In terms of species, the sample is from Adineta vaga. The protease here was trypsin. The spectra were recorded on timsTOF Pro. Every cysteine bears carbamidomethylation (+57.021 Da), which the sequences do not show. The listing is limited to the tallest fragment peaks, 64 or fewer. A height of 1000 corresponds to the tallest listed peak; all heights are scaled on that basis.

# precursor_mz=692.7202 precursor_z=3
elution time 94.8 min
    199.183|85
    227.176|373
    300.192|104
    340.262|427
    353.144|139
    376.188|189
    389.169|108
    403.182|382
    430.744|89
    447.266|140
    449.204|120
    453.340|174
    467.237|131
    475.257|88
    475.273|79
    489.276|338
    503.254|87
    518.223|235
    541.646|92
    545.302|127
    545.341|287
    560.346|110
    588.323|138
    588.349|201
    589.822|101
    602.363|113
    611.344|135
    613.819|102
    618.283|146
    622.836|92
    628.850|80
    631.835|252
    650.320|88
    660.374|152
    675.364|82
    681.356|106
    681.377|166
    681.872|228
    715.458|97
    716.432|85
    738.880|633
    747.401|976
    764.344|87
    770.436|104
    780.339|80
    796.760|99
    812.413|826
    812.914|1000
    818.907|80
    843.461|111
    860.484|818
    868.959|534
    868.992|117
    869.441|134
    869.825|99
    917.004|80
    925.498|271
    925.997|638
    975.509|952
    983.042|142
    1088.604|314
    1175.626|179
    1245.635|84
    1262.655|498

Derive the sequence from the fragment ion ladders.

The uncharged mass of the precursor at m/z 692.7202 (3+) is 2075.139 Da.

In the y series, reading runs from the C-terminus and begins at water plus a proton (19.018):
y? 545.341: +526.323 = a gap (residues unknown)
y? 660.374: +115.033 = D
y? 747.401: +87.027 = S
y? 860.484: +113.083 = L/I
y? 975.509: +115.025 = D
y? 1088.604: +113.095 = L/I
y? 1175.626: +87.022 = S
y? 1262.655: +87.029 = S
Going from the last y ion to the whole peptide (MH+): 813.49 = a gap (residues unknown)

Beginning at a proton (1.007), read the b ions from the N-terminus:
b2 227.176: +226.169 = tentatively L/I + L/I
b3 340.262: +113.086 = L/I
b4 453.340: +113.078 = L/I

b 453.340 plus y 1262.655 differs from the neutral mass plus two protons by 361.16 = a gap (residues unknown)

Reading, N- to C-terminus: {226.169}LL{361.16}SSLDLSD{526.323} (unresolved stretches are given as masses). L stands for leucine or isoleucine, which have the same mass.

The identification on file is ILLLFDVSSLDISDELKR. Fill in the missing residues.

The gap of 226.169 is IL, calculated 226.168.
The gap of 361.16 is FDV, calculated 361.164.
The gap of 526.323 is ELKR, calculated 526.323.
The peptide's calculated mass is 2075.151 Da.

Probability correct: 0.90
Ions assigned: 199.183 (a2); 227.176 (b2); 340.262 (b3); 376.188 (internal LFD); 389.169 (internal DVSS); 403.182 (internal SSLD); 430.744 (y7++); 449.204 (internal FDVS); 453.340 (b4); 475.257 (internal LFDV); 545.341 (y4); 588.323 (y10++); 622.836 (y11-H2O++); 631.835 (y11++); 660.374 (y5); 681.377 (y12++); 738.880 (y13++); 747.401 (y6); 812.413 (y14++); 812.914 (y14++ M+1); 843.461 (y7-NH3); 860.484 (y7); 868.959 (y15++); 925.498 (y16++); 975.509 (y8); 1088.604 (y9); 1175.626 (y10); 1245.635 (y11-NH3); 1262.655 (y11)